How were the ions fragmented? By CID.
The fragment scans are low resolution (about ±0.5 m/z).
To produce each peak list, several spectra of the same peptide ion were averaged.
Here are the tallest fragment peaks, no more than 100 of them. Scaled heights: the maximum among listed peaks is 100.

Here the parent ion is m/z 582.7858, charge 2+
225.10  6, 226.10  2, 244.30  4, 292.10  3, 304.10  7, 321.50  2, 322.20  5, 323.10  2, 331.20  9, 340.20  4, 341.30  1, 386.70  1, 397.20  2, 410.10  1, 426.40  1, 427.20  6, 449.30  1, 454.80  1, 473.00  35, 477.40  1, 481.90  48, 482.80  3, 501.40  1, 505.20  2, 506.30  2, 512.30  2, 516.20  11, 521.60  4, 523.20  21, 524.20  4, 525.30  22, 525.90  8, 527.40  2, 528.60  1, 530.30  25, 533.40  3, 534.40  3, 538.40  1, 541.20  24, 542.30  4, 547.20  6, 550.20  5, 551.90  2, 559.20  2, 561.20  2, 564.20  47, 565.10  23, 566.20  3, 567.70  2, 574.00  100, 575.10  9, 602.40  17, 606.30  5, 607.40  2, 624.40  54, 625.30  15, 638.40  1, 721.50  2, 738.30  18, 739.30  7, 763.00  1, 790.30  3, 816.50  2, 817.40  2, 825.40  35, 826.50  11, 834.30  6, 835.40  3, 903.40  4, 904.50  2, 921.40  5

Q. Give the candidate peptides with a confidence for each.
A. DSHSNPPVSPK
Match probability: 0.99

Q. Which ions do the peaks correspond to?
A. y2 +PK at 244.30, y3 +S at 331.20, y5 +PV at 527.40, y6 +P at 624.40, y7 +N at 738.30, y8 +S at 825.40, y9^2+ +H at 481.90, y10^2+ +S at 525.30, b3 +DSH at 340.20, b4 +S at 427.20, b5 +N at 541.20, b8 +PPV at 834.30, b9 +S at 921.40, y6-H2O at 606.30, y9-H2O^2+ at 473.00, b3-H2O at 322.20, b5-H2O at 523.20, b9-H2O at 903.40, prec-H2O^2+ at 574.00, b5 isotope at 542.30, y6 isotope at 625.30, y7 isotope at 739.30, y8 isotope at 826.50, b8 isotope at 835.40

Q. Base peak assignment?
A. The m/z 574.00 peak is prec-H2O^2+, meaning the whole peptide after loss of water.

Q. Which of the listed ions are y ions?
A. y2, y3, y5, y6, y7, y8, y9 and y10.

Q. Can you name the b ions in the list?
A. b3, b4, b5, b8 and b9.